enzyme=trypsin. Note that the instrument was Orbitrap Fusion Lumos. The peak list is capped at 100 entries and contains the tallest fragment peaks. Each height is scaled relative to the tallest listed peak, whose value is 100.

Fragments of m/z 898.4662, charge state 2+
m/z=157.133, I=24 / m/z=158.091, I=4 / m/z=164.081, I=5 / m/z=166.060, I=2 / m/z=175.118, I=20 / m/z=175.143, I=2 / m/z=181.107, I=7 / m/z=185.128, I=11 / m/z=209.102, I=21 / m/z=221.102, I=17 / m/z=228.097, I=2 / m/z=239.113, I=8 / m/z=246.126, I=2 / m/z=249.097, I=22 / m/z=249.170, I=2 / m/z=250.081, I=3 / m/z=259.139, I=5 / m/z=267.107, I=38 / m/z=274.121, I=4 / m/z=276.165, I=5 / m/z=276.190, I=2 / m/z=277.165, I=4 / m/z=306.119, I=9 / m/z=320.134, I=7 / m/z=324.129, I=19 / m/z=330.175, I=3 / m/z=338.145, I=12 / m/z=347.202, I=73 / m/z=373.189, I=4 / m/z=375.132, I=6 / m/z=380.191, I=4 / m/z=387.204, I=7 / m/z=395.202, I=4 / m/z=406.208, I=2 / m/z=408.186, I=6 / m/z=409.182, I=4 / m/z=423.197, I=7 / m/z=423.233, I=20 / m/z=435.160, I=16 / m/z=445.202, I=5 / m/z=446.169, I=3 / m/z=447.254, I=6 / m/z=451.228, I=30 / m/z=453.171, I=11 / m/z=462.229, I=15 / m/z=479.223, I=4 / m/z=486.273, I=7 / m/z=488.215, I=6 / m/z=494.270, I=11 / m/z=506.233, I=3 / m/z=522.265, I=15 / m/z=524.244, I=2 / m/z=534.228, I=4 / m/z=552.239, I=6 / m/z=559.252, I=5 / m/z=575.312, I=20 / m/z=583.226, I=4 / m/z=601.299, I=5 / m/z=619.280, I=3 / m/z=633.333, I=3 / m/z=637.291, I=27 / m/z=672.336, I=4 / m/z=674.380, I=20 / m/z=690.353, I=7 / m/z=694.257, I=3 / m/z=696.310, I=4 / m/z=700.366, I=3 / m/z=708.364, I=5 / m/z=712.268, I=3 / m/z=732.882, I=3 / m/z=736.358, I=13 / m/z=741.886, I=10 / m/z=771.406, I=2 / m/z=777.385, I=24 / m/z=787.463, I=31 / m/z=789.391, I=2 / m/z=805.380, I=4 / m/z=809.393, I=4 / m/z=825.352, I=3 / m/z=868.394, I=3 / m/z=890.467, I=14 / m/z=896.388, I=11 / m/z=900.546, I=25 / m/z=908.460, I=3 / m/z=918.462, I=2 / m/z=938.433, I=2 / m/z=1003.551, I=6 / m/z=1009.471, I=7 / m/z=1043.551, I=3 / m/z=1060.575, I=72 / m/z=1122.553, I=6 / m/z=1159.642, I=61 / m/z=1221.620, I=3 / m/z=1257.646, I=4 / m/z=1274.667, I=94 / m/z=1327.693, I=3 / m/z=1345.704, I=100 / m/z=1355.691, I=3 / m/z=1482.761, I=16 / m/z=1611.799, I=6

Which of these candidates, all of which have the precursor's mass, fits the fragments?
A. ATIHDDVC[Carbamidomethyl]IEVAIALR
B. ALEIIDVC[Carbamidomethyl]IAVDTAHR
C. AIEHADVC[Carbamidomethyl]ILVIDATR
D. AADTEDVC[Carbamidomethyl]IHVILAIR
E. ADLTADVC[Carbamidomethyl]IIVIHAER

C, namely AIEHADVC[Carbamidomethyl]ILVIDATR. Matches (b and y ions) = 2 for A, 5 for B, 24 for C, 1 for D and 1 for E.

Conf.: firm, 99%
Peak assignments: {"157.133": "a2", "158.091": "y1-NH3", "175.118": "y1", "181.107": "internal HA-CO", "185.128": "b2", "209.102": "internal HA", "239.113": "internal EH-CO", "246.126": "internal C[Carbamidomethyl]I-CO", "249.097": "internal EH-H2O", "259.139": "y2-NH3", "267.107": "internal EH", "274.121": "internal C[Carbamidomethyl]I", "276.165": "y2", "320.134": "internal EHA-H2O", "324.129": "internal HAD", "330.175": "y3-NH3", "338.145": "internal EHA", "347.202": "y3", "373.189": "internal VC[Carbamidomethyl]I", "375.132": "internal DVC[Carbamidomethyl]", "380.191": "internal IEH", "387.204": "internal C[Carbamidomethyl]IL", "423.197": "internal HADV", "423.233": "a4", "445.202": "y4-NH3", "446.169": "internal ADVC[Carbamidomethyl]", "451.228": "b4", "453.171": "internal EHAD", "462.229": "y4", "486.273": "internal VC[Carbamidomethyl]IL", "488.215": "internal DVC[Carbamidomethyl]I", "494.270": "a5", "522.265": "b5", "575.312": "y5", "619.280": "b6-H2O", "637.291": "b6", "674.380": "y6", "708.364": "a7", "732.882": "y13-H2O^2", "736.358": "b7", "741.886": "y13^2", "787.463": "y7", "868.394": "a8", "896.388": "b8", "900.546": "y8", "1009.471": "b9", "1043.551": "y9-NH3", "1060.575": "y9", "1122.553": "b10", "1159.642": "y10", "1221.620": "b11", "1257.646": "y11-NH3", "1274.667": "y11", "1327.693": "y12-H2O", "1345.704": "y12", "1482.761": "y13", "1611.799": "y14"}